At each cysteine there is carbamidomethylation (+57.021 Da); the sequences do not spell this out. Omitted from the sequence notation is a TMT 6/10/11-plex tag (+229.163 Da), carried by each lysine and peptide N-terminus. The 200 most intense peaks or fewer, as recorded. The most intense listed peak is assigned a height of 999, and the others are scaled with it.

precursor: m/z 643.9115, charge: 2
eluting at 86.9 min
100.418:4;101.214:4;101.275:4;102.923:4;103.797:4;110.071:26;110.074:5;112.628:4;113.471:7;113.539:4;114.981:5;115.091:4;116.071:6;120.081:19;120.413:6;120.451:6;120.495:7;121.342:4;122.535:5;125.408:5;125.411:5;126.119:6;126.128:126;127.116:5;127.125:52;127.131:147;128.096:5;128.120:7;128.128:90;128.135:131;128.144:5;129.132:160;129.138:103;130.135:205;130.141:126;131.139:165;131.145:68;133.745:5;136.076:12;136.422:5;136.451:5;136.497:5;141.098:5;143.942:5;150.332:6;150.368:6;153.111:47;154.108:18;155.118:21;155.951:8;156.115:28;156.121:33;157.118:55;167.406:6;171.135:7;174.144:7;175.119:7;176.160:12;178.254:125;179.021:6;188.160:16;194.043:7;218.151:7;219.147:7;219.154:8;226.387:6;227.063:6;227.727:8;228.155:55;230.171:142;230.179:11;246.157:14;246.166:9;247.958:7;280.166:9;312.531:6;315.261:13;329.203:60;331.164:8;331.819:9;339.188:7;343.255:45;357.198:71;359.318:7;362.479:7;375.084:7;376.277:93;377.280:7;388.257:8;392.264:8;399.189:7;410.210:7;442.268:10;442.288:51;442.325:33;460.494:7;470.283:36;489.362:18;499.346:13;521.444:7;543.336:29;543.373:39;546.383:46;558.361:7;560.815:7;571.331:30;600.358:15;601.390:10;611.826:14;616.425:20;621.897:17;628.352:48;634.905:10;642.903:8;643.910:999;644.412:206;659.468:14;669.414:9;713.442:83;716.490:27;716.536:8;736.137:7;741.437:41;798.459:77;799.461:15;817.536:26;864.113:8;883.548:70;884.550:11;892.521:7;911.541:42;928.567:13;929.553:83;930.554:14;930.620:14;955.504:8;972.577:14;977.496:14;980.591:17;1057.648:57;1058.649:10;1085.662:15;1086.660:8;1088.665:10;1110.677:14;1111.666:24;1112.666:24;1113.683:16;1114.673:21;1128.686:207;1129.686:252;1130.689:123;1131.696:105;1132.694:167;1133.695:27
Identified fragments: 126.119: tag reporter; 126.128: tag reporter; 127.125: tag reporter; 127.131: tag reporter; 128.128: tag reporter; 128.135: tag reporter; 129.132: tag reporter; 129.138: tag reporter; 130.135: tag reporter; 130.141: tag reporter; 131.139: tag reporter; 131.145: tag reporter; 230.171: cleaved tag; 376.277: y1; 377.280: y1 M+1; 546.383: y3; 600.358: a4; 628.352: b4; 634.905: prec-H2O++; 643.910: prec++; 644.412: prec++ M+1; 659.468: y4; 713.442: a5; 741.437: b5; 883.548: a7; 884.550: a7 M+1; 911.541: b7
Leading candidate: TAPEIVAK [medium, 75%]
Observed mass: 1285.808 Da

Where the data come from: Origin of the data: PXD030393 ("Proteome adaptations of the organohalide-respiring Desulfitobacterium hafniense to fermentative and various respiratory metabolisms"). Derived from Desulfitobacterium hafniense DCB-2. Experimental condition: strain: DCB-2; material: cells; extract: OFF-Gel peptide fraction; fraction: 04. The proteins had been digested by trypsin. Which instrument and fragmentation? Orbitrap Fusion Lumos and HCD.